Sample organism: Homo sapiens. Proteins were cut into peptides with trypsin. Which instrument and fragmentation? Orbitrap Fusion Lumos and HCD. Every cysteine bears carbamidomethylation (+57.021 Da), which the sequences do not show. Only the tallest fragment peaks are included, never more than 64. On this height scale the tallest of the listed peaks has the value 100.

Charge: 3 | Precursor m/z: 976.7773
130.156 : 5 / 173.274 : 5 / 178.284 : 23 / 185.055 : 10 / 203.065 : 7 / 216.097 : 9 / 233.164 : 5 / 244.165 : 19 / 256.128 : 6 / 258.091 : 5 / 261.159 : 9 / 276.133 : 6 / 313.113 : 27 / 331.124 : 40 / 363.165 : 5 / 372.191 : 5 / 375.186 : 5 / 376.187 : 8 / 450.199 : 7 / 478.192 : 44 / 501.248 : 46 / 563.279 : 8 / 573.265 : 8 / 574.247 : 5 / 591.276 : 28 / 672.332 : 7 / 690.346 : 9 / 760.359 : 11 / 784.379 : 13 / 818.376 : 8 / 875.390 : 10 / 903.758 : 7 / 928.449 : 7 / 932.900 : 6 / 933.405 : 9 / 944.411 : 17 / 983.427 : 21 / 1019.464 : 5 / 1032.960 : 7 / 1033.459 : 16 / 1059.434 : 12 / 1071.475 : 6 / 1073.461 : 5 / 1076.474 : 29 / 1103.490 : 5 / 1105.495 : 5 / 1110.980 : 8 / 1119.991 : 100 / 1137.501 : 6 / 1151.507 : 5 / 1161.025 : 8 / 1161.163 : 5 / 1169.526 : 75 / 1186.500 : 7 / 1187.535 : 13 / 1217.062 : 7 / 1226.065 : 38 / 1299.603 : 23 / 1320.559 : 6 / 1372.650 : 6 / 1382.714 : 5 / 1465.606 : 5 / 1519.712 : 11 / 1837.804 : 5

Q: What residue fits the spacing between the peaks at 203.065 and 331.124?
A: The gap comes to 128.059. The residue that fits is glutamine (Q), residue mass 128.059.

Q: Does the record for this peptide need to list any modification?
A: No, none to report.

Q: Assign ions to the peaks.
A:
185.055 → b2-H2O
203.065 → b2
216.097 → internal SQ
233.164 → internal FL-CO
244.165 → y2
258.091 → internal CP
261.159 → internal FL
276.133 → internal QF
313.113 → b3-H2O
331.124 → b3
363.165 → internal SQF
375.186 → internal SSVT
450.199 → a4
478.192 → b4
501.248 → y4
563.279 → a5
573.265 → b5-H2O
574.247 → b5-NH3
591.276 → b5
672.332 → b6-H2O
690.346 → b6
760.359 → y12 2+
784.379 → y6
875.390 → y14 2+
932.900 → y15 2+
933.405 → y15 2+ isotope
944.411 → y7
983.427 → y16 2+
1032.960 → y17 2+
1033.459 → y17 2+ isotope
1059.434 → y8
1076.474 → y18 2+
1110.980 → y19-H2O 2+
1119.991 → y19 2+
1169.526 → y20 2+
1187.535 → y9
1217.062 → y21-H2O 2+
1226.065 → y21 2+
1299.603 → y22 2+
1372.650 → y11
1519.712 → y12

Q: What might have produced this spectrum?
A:
#1 DSQFLVSSVTDDDFGKKDCPWPCPK | secure